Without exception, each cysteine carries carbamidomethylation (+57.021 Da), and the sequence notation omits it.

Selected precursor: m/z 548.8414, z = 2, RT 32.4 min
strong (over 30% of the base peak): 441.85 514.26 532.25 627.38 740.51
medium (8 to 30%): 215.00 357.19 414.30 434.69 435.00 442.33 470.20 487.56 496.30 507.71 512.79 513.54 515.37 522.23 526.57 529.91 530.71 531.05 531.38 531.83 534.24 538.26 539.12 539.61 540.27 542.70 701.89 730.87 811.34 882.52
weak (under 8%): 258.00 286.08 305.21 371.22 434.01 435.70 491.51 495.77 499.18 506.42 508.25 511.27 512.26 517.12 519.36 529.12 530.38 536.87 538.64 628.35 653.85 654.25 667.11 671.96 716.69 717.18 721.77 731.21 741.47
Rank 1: VDAAIIPAAKK [high, 99%]
PTMs: none; Monoisotopic mass: 1095.6652 Da; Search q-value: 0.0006; Precursor neutral mass: 1095.668 Da; Stretches of unproven order: V1-D2, P7-K11
Fragment assignments: 514.26 (y5); 627.38 (y6); 740.51 (y7); 882.52 (y9); 441.85 (y9++); 215.00 (b2); 286.08 (b3); 357.19 (b4); 470.20 (b5); 496.30 (y5-H2O); 515.37 (y5 13C); 628.35 (y6 13C); 741.47 (y7 13C)

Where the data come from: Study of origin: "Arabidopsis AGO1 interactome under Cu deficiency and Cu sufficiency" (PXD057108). The sample is from Arabidopsis thaliana. Sample conditions: strain: Col-0; material: seedlings; time: 12 days growth; extract: Strep-Tactin affinity purification of TST-AGO1 complexes. Digestion protease: trypsin. Data were collected with CID fragmentation on Orbitrap Fusion. MS2 resolution: low (0.5 m/z tolerance).